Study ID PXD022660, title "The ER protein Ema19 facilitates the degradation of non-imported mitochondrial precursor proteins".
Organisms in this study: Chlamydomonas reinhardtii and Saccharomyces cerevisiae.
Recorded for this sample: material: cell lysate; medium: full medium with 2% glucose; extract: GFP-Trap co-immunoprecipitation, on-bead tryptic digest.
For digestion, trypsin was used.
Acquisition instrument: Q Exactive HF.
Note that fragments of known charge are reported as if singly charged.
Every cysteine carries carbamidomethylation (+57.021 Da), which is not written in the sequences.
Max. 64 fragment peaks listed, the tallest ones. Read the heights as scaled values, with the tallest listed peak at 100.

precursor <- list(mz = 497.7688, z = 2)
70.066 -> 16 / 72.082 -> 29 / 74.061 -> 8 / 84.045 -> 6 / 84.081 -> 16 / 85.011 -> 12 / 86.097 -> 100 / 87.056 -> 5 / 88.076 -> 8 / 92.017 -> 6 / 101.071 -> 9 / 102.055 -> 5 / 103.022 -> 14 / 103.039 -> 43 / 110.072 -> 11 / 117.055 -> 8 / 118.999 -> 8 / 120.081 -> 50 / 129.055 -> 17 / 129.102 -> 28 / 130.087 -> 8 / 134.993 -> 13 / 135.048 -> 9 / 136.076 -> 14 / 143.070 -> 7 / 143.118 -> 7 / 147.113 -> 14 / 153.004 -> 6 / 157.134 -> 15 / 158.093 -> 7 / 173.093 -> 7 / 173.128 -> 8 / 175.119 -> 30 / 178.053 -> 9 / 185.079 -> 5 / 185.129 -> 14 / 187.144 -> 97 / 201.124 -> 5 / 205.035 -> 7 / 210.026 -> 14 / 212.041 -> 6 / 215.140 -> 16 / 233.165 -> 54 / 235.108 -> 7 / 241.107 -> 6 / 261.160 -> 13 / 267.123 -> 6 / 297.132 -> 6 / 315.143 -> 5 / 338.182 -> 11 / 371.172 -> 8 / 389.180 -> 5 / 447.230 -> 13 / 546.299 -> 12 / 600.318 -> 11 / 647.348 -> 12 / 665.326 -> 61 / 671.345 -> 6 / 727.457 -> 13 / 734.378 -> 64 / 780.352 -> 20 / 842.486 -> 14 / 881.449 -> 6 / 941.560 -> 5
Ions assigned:
- y1, 175.119
- y4, 447.230
- y5, 546.299
- y6, 647.348
- y7, 734.378
- y8, 881.449
- b2, 261.160
- y1-NH3, 158.093
- a2, 233.165
- imm(V), 72.082
- imm(T), 74.061
- imm(L/I), 86.097
- imm(N), 87.056
- imm(F), 120.081
Match: LFSTVNSAR
Confidence in the match: 0.99
Elemental formula: C43H71N13O14 | Calculated monoisotopic mass: 993.5243 Da | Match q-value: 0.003 | From protein: Folic acid synthesis protein FOL1 (FOL1, P53848) | Organism: Saccharomyces cerevisiae | Neutral mass: 993.523 Da | Order not shown by the fragments: N6-A8